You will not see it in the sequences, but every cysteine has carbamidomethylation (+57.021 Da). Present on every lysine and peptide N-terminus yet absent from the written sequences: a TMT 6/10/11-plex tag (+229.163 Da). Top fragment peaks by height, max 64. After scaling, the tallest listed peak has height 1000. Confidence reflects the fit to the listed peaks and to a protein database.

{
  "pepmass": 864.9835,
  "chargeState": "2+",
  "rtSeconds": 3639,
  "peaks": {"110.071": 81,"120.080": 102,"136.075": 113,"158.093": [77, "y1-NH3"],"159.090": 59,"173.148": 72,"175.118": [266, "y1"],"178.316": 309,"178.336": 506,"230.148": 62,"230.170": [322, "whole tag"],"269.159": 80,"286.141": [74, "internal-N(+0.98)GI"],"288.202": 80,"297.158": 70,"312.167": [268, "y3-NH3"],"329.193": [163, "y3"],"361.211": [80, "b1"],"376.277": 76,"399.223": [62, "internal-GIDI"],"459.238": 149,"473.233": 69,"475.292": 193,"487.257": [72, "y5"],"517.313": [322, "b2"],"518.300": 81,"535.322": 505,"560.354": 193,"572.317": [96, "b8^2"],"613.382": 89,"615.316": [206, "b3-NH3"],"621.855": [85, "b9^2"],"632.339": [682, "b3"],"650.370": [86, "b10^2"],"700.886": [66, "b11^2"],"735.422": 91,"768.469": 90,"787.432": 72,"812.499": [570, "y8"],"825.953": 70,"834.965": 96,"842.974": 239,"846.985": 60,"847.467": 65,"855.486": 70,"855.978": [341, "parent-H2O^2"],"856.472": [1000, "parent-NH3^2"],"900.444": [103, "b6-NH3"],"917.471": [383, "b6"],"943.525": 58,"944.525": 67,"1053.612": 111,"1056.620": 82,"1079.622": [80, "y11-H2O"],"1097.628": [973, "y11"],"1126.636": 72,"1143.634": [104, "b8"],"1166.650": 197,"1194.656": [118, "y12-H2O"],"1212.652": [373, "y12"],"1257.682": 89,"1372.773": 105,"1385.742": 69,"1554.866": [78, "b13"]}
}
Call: MRN(+0.98)GIDILVGTPGR, near certain
Modified residues: deamidation on N3
Elemental formula: C71[13C]4H130N21[15N]O22S
Calculated mass: 1727.9555 Da
Share of listed intensity explained: 61%
Cleavages seen: 9 of 13
Precursor neutral mass: 1727.952 Da
Order not shown by the fragments: G4-D6, P12-G13

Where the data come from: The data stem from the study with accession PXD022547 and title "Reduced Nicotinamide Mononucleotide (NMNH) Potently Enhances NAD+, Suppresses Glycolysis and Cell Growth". Source organism: Homo sapiens. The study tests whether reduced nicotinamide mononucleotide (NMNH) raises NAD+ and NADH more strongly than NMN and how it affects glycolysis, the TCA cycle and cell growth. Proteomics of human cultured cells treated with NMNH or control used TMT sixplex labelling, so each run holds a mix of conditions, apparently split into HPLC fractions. Recorded for this sample: material: cultured cells. Digestion of the proteins employed trypsin. Note that the data were acquired on Orbitrap Fusion Lumos with HCD fragmentation.